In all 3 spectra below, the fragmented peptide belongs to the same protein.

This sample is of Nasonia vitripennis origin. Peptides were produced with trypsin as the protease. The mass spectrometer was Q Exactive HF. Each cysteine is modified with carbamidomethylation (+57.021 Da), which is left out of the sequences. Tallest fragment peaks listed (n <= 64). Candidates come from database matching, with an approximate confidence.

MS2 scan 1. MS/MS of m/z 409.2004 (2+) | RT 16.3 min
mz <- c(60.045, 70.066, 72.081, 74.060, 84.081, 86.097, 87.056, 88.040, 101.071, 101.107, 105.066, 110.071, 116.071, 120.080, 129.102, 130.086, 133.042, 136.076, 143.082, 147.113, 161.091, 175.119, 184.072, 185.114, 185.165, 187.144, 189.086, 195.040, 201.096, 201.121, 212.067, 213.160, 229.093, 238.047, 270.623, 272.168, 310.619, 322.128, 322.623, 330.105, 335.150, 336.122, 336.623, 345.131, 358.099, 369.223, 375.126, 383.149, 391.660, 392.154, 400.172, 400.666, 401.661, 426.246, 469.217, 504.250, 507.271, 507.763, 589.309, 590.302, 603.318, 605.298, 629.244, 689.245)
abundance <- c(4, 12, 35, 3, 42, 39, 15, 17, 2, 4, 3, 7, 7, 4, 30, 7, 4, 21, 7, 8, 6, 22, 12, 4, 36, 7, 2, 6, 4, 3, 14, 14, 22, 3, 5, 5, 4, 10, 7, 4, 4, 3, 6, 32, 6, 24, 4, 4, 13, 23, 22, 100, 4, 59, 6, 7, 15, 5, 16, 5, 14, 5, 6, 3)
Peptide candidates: {"NNYGPPR": 0.99}
Fragment annotation: 70.07 = P immonium, 87.06 = a1, 136.08 = Y immonium, 175.12 = y1, 201.10 = a2, 212.07 = b2-NH3, 229.09 = b2, 272.17 = y2, 369.22 = y3, 375.13 = b3-NH3, 392.15 = b3, 426.25 = y4, 589.31 = y5

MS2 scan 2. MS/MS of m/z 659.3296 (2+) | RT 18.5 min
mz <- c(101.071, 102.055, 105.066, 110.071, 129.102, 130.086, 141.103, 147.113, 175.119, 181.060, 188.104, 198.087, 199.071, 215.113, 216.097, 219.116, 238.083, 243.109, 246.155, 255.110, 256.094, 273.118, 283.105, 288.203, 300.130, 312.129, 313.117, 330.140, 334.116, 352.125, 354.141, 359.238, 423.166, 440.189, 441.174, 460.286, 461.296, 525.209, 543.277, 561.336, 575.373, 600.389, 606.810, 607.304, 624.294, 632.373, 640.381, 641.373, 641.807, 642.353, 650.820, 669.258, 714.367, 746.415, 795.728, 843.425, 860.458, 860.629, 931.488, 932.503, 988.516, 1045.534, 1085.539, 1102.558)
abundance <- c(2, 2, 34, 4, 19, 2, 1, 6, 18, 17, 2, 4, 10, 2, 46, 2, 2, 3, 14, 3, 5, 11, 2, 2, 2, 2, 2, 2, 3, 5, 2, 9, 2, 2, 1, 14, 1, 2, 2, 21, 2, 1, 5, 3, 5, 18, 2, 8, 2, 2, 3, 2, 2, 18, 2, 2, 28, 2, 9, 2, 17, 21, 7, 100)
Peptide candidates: {"SQGGGANNATTLAR": 0.99}
Fragment annotation: 101.07 = Q immonium, 175.12 = y1, 188.10 = a2, 198.09 = b2-H2O, 199.07 = b2-NH3, 216.10 = b2, 243.11 = QGG internal, 246.16 = y2, 255.11 = b3-H2O, 256.09 = b3-NH3, 273.12 = b3, 300.13 = ANN internal, 312.13 = b4-H2O, 313.12 = b4-NH3, 330.14 = b4, 359.24 = y3, 440.19 = b6-H2O, 441.17 = b6-NH3, 460.29 = y4, 561.34 = y5, 606.81 = y13-H2O^2+, 607.30 = y13-NH3^2+, 632.37 = y6, 650.82 = precursor-NH3^2+, 669.26 = b8-NH3, 746.42 = y7, 843.43 = y8-NH3, 860.46 = y8, 931.49 = y9, 988.52 = y10, 1045.53 = y11, 1085.54 = y12-NH3, 1102.56 = y12

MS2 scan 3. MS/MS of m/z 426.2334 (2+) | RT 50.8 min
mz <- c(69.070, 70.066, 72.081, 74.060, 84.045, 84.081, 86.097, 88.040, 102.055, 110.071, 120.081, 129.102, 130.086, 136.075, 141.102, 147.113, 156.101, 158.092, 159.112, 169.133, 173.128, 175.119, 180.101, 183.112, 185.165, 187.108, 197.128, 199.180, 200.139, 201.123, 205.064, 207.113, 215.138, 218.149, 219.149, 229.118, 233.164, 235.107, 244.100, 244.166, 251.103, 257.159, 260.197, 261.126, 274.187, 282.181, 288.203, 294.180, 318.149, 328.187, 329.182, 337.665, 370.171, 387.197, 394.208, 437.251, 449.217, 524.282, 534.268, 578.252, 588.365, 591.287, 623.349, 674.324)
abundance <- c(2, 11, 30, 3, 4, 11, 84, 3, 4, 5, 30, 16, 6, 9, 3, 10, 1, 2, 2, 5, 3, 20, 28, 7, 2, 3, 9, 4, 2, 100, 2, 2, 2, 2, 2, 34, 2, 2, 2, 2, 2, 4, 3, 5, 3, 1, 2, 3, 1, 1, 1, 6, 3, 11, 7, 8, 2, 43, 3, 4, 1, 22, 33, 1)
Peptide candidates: {"DLVSYVR": 0.99}
Fragment annotation: 72.08 = V immonium, 86.10 = L/I immonium, 88.04 = a1, 136.08 = Y immonium, 158.09 = y1-NH3, 159.11 = VS-CO internal, 175.12 = y1, 187.11 = VS internal, 201.12 = a2, 229.12 = b2, 251.10 = SY internal, 257.16 = y2-NH3, 274.19 = y2, 328.19 = b3, 437.25 = y3, 524.28 = y4, 623.35 = y5
Probable second peptide in the scan: LM(+15.99)GFPDR, charge 2, m/z 426.21; its peaks: 261.13 = b2, 318.15 = b3, 387.20 = y3, 534.27 = y4, 591.29 = y5

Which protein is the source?
Mitochondrial-processing peptidase subunit beta (100115333, A0A7M6UG10).

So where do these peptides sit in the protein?
DLVSYVR (212-218), NNYGPPR (219-225), SQGGGANNATTLAR (314-327).

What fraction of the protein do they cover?
Covered residues: 28/477 (6%).